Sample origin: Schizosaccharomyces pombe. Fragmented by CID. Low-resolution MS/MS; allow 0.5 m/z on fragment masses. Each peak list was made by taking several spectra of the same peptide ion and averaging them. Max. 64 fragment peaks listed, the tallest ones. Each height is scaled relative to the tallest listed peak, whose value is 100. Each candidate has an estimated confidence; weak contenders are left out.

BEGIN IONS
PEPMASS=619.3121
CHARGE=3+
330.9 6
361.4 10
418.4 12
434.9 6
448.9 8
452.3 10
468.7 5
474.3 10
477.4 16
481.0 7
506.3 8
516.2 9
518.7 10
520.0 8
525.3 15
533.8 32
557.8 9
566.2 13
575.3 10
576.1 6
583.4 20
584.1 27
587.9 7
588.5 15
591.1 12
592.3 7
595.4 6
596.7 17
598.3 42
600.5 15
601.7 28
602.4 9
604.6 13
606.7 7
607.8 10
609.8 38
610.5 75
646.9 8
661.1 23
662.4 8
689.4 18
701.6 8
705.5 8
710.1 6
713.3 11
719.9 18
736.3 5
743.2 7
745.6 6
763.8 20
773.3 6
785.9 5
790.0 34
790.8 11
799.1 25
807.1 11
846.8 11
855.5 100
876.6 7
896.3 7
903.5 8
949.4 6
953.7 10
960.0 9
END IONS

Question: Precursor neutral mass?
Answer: 1854.914 Da, where the mass equals 3 times (m/z − 1.00728).

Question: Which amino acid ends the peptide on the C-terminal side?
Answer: Lysine (K)

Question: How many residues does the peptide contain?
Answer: A total of 17 residues.

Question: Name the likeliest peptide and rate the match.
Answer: M[+15.9949]HQALLDAGLENESALK
ID confidence: secure

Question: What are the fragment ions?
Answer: 418.4 = y4, 448.9 = b8^2, 452.3 = y8^2, 477.4 = b9^2, 481.0 = y9^2, 516.2 = y10^2, 533.8 = b10^2, 598.3 = b11^2, 719.9 = b13^2, 763.8 = b14^2, 773.3 = y7-NH3, 790.0 = b15-H2O^2 or y7, 799.1 = b15^2, 896.3 = b8, 903.5 = y8

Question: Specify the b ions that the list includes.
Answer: b8, b9, b10, b11, b13, b14 and b15.

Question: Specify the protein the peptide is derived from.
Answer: Uncharacterized protein C57A7.06 (SPAC57A7.06, P87137), residues 395 to 411.